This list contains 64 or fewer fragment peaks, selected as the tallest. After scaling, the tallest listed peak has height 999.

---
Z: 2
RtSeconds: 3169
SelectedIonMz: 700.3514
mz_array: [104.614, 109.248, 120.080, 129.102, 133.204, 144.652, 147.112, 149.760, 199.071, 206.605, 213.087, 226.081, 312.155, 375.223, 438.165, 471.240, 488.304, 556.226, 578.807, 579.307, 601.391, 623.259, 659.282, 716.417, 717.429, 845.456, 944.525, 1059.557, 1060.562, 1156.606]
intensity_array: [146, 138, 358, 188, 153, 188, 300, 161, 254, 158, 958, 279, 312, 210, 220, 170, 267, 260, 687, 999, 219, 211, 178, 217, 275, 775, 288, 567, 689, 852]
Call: ENPDVEDILLDK
Est. probability: 0.99
Mods: none; Formula: C60H98N14O24; Precursor error: +0.3 ppm; Matched intensity: 70%; Cleavages seen: 9 of 11; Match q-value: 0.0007; Organism: Clostridioides difficile
Marked peaks:
ion	m/z
y1-H2O	129.102
y1	147.112
PD internal	213.087
b2-H2O	226.081
PDV internal	312.155
y3	375.223
b4-H2O	438.165
EDIL internal	471.240
y4	488.304
PDVED internal	556.226
y10^2	578.807
y5	601.391
y6	716.417
y7	845.456
y8	944.525
y9	1059.557
y9 iso1	1060.562
y10	1156.606

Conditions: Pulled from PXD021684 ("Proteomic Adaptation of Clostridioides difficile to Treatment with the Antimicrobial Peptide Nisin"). This one is from Clostridioides difficile 630. Recorded for this sample: strain: 630Δerm; genotype: wild type; material: cells; medium: brain heart infusion; treatment: none (control, before nisin); time: 0 min; extract: membrane fraction; method: Q Exactive, top10 DDA. Protein cleavage by trypsin. Fragmentation type: HCD.